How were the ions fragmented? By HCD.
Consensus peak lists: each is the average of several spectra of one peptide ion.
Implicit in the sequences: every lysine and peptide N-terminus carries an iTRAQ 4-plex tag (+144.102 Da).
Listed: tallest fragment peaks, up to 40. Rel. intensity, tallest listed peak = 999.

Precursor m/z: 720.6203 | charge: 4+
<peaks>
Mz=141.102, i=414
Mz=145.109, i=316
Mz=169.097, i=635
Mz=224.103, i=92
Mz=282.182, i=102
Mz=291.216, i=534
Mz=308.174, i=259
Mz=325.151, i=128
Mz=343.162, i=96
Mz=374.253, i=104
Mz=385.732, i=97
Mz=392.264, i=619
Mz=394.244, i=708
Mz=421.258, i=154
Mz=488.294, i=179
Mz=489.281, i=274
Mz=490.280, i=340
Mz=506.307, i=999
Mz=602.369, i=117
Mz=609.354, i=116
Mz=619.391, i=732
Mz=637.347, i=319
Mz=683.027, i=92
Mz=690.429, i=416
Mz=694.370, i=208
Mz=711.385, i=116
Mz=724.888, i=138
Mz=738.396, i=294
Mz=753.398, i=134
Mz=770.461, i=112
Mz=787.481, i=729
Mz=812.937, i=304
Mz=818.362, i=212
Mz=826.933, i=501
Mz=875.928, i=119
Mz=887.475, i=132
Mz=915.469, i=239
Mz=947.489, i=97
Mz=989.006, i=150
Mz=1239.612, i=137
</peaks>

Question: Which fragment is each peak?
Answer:
m/z 291.216: y1 +K
m/z 392.264: y2 +T
m/z 506.307: y3 +N
m/z 619.391: y4 +L
m/z 690.429: y5 +A
m/z 787.481: y6 +P
m/z 394.244: y6(2+)
m/z 308.174: b1 +Y
m/z 421.258: b2 +L
m/z 875.928: b12(2+)
m/z 374.253: y2-H2O
m/z 488.294: y3-H2O
m/z 489.281: y3-NH3
m/z 602.369: y4-NH3
m/z 770.461: y6-NH3
m/z 385.732: y6-NH3(2+)
m/z 490.280: b3-H3PO4
m/z 637.347: b4-H3PO4
m/z 738.396: b5-H3PO4
m/z 818.362: b5-H2O
m/z 753.398: b11-H3PO4(2+)
m/z 826.933: b12-H3PO4(2+)
m/z 947.489: b15-H3PO4(2+)
m/z 141.102: internal PA-CO
m/z 169.097: internal PA
m/z 282.182: internal PAL
m/z 343.162: internal PSGT
m/z 711.385: internal PPEKD
m/z 145.109: whole tag

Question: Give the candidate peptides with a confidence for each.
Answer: YLS(ph)FTPPEKDGFPSGTPALNTK
Confidence in the match: 95%

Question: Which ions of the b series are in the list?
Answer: b1, b2 and b12.